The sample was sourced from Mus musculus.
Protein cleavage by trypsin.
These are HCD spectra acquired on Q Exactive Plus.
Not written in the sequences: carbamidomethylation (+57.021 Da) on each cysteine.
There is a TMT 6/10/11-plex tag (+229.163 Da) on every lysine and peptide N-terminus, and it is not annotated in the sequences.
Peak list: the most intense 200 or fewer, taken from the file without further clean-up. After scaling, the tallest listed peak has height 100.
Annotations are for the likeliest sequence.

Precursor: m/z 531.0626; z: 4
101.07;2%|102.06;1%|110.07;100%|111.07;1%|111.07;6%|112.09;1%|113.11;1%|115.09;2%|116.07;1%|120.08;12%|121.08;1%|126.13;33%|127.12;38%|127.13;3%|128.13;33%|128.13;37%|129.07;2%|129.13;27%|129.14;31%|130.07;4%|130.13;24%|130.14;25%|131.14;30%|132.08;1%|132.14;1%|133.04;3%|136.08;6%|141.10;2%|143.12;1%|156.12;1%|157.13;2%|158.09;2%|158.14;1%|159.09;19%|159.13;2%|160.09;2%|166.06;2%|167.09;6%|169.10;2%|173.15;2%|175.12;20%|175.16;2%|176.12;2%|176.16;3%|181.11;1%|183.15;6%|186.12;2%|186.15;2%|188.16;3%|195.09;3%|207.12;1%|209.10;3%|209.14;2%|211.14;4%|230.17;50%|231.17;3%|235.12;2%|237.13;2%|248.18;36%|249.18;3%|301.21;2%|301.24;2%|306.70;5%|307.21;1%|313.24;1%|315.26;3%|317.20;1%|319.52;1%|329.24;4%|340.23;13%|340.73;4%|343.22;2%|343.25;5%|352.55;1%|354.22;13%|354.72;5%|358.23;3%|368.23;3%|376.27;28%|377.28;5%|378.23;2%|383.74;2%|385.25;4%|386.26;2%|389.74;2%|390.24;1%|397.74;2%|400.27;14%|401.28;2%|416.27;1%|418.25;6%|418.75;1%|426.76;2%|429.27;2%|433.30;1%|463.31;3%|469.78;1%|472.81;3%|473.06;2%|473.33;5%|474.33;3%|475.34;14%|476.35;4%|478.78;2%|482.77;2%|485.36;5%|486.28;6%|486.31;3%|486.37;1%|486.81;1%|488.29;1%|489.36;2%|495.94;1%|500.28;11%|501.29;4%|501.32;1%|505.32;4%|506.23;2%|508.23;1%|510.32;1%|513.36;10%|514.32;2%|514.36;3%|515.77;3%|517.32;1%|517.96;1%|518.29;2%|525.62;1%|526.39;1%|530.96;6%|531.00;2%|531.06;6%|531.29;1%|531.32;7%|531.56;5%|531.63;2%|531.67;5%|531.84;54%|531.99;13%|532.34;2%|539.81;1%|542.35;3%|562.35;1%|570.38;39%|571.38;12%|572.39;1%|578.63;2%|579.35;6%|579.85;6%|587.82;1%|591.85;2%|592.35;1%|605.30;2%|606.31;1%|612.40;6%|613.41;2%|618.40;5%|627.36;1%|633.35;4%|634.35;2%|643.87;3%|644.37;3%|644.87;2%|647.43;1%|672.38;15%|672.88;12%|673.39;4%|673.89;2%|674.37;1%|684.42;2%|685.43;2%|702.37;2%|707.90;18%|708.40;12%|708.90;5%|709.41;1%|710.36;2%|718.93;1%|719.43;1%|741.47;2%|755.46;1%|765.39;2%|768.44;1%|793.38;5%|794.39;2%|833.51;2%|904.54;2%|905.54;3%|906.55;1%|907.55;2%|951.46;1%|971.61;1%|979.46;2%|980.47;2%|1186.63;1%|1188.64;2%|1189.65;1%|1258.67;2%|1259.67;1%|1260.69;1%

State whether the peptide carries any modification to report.
The answer is no.

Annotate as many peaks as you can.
{"175.12": "y(1)", "385.25": "y(3)", "971.61": "y(6)", "486.31": "y(6)++", "579.35": "y(7)++", "643.87": "y(8)++", "672.38": "y(9)++", "707.90": "y(10)++", "517.96": "y(11)+++", "343.25": "b(1)", "400.27": "b(2)", "513.36": "b(3)", "570.38": "b(4)", "354.22": "b(5)++", "389.74": "b(6)++", "418.25": "b(7)++", "482.77": "b(8)++", "158.09": "y(1)-NH3", "368.23": "y(3)-NH3", "315.26": "a(1)", "485.36": "a(3)", "531.06": "parent++++", "129.07": "int. AG", "167.09": "int. GH-CO", "181.11": "int. HA-CO", "183.15": "int. PL-CO", "195.09": "int. GH", "209.10": "int. HA", "211.14": "int. PL", "684.42": "int. TQKP", "101.07": "imm Q", "102.06": "imm E", "110.07": "imm H", "112.09": "imm R-NH3", "159.09": "imm W", "230.17": "whole tag", "126.13": "reporter ion", "127.12": "reporter ion", "127.13": "reporter ion", "128.13": "reporter ion", "128.13": "reporter ion", "129.13": "reporter ion", "129.14": "reporter ion", "130.13": "reporter ion", "130.14": "reporter ion", "131.14": "reporter ion", "111.07": "imm H 13C", "132.14": "reporter ion 13C", "160.09": "imm W 13C", "176.12": "y(1) 13C", "231.17": "whole tag 13C", "354.72": "b(5)++ 13C", "386.26": "y(3) 13C", "390.24": "b(6)++ 13C", "401.28": "b(2) 13C", "418.75": "b(7)++ 13C", "486.37": "a(3) 13C", "486.81": "y(6)++ 13C", "514.36": "b(3) 13C", "518.29": "y(11)+++ 13C", "571.38": "b(4) 13C", "572.39": "b(4) 13C2", "579.85": "y(7)++ 13C", "644.37": "y(8)++ 13C", "644.87": "y(8)++ 13C2", "672.88": "y(9)++ 13C", "673.39": "y(9)++ 13C2", "673.89": "y(9)++ 13C3", "708.40": "y(10)++ 13C", "708.90": "y(10)++ 13C2", "709.41": "y(10)++ 13C3"}

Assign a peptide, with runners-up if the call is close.
IGIGHAGEWTQKPLR
Certainty: confident

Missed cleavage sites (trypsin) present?
Zero.

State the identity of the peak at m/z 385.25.
The peak at m/z 385.25 is the ion y(3), which here means the last 3 residues (PLR), charge 1+.

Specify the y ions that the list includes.
y1, y3, y6, y7, y8, y9, y10 and y11.